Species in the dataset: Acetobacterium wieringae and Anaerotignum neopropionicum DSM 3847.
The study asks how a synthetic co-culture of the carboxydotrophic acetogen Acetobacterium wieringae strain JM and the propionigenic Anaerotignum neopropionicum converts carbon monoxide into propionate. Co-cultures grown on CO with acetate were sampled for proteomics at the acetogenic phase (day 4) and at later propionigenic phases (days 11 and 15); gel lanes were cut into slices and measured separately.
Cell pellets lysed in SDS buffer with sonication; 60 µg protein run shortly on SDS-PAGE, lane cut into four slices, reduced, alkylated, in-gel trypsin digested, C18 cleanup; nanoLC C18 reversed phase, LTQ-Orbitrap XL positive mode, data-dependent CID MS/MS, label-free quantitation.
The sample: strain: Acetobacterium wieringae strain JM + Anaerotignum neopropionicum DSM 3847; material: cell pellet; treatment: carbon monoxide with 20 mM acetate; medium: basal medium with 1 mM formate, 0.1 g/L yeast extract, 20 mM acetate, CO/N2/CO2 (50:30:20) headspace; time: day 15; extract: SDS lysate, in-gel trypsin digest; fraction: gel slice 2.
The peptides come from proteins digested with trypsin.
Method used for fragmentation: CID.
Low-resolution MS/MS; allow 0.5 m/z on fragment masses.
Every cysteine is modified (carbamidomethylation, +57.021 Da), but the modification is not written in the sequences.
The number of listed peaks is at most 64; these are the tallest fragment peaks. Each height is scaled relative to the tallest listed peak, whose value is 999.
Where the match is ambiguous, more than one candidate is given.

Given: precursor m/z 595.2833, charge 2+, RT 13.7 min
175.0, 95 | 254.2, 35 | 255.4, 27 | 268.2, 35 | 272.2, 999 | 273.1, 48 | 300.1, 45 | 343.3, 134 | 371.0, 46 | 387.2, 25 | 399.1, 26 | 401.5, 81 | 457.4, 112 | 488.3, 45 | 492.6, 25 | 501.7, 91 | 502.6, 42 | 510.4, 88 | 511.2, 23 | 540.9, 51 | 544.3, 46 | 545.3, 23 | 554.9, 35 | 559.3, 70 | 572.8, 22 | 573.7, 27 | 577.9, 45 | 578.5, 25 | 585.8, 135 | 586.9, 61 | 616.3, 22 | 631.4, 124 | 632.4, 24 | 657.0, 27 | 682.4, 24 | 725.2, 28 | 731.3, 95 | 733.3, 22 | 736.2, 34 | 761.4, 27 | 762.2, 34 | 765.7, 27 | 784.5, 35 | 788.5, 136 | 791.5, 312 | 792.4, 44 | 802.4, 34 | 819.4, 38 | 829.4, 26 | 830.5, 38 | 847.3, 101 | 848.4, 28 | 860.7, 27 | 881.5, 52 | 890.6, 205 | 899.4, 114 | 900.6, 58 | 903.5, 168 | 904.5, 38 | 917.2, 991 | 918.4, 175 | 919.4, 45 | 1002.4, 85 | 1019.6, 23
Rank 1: AVEVCSSNPAR - confident
Mods: only the fixed ones; Cleavages seen: 8 of 10; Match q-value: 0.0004; From protein: D-hydantoinase (hyuA, A0A136WDC0); Position in protein: 358-368
Explained peaks: 272.2 is a3, 791.5 is y7, 890.6 is y8, 343.3 is y3, 631.4 is y6, 457.4 is y4, 847.3 is b8, 175.0 is y1, 510.4 is y9²⁺, 1002.4 is y9-NH3, 559.3 is b5, 544.3 is y5, 792.4 is y7 iso1, 830.5 is b8-NH3, 848.4 is b8 iso1, 829.4 is b8-H2O, 632.4 is y6 iso1, 1019.6 is y9, 733.3 is b7